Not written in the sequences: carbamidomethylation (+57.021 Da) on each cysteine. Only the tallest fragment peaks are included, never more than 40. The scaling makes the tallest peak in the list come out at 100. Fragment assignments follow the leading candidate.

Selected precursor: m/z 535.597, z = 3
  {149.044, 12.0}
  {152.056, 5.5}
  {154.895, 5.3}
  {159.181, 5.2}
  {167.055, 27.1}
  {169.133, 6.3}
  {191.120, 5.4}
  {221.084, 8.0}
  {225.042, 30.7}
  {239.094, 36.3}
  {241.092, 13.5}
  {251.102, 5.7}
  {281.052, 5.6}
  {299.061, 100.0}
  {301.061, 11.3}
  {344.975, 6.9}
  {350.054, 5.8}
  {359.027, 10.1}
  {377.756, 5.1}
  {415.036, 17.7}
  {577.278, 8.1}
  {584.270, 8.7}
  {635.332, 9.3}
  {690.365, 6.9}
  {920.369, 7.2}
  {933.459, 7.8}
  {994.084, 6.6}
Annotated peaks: 577.278 is y5 | 690.365 is y6 | 933.459 is y8 | 584.270 is b6-17
Candidates:
1. QSASQVANEIDDISK 60%

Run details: Sample organism: Caenorhabditis elegans. Conditions of this sample: material: whole worm lysate, RNA bait pulldown; time: gravid adult; medium: NGM plates with E. coli HB101. Protease: trypsin. The mass spectrometer used for acquisition was Q Exactive. These are deconvoluted peaks, so an ion of higher charge, the precursor included, can appear at its 1+ m/z.